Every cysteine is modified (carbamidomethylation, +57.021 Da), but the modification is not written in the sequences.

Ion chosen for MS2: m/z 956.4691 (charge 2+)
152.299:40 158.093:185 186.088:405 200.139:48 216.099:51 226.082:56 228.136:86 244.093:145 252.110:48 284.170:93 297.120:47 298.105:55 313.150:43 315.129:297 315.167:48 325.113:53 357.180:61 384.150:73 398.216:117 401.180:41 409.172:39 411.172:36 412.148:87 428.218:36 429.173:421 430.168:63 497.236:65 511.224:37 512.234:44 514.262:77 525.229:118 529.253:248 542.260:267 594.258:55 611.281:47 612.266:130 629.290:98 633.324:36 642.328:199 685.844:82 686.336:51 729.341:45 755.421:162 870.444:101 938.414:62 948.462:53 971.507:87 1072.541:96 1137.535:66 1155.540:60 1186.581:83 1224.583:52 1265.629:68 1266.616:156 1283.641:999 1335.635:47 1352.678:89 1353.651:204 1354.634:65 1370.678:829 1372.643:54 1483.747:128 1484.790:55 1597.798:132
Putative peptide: NAENISPNTTDLIMNHK
Match confidence: 99%
Modified residues: none
Molecular formula: C79H130N24O29S
Theoretical neutral mass: 1910.9156 Da
Precursor error: +4.2 ppm
Matched intensity: 85%
Stretches of unproven order: N1-A2, H16-K17
Ion assignments: {"1283.641": "y11+", "1370.678": "y12+", "429.173": "b4+", "186.088": "b2+", "315.129": "b3+", "542.260": "b5+", "529.253": "y4+", "1353.651": "y12-NH3+", "642.328": "y5+", "158.093": "a2+", "755.421": "y6+", "1266.616": "y11-NH3+", "244.093": "int. EN", "1597.798": "y14+", "612.266": "b6-NH3+", "1483.747": "y13+", "525.229": "b5-NH3+", "398.216": "y3+", "870.444": "y7+", "629.290": "b6+", "1072.541": "y9+", "284.170": "y2+", "1352.678": "y12-H2O+", "971.507": "y8+", "412.148": "b4-NH3+", "228.136": "int. NI", "1186.581": "y10+", "685.844": "y12++", "514.262": "a5+", "1265.629": "y11-H2O+", "226.082": "int. EN-H2O", "298.105": "b3-NH3+", "216.099": "int. NT", "315.167": "int. NIS", "200.139": "int. NI-CO", "252.110": "int. NH", "611.281": "b6-H2O+", "297.120": "b3-H2O+", "512.234": "y4-NH3+", "313.150": "int. PNT", "401.180": "a4+", "633.324": "y11-H2O++"}

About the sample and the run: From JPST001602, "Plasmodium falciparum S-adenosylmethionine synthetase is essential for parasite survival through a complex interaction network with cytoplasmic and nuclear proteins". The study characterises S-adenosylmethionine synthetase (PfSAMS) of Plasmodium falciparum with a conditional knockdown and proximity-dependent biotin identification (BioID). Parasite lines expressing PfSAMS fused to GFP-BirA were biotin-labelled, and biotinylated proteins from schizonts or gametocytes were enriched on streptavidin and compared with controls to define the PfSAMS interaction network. Recorded for this sample: organism: Plasmodium falciparum; strain: NF54; extract: streptavidin pull-down of biotinylated proteins; method: nanoLC-MS/MS Orbitrap Exploris 480 DDA positive mode. Proteolysis was carried out with trypsin. Fragmentation mode: HCD.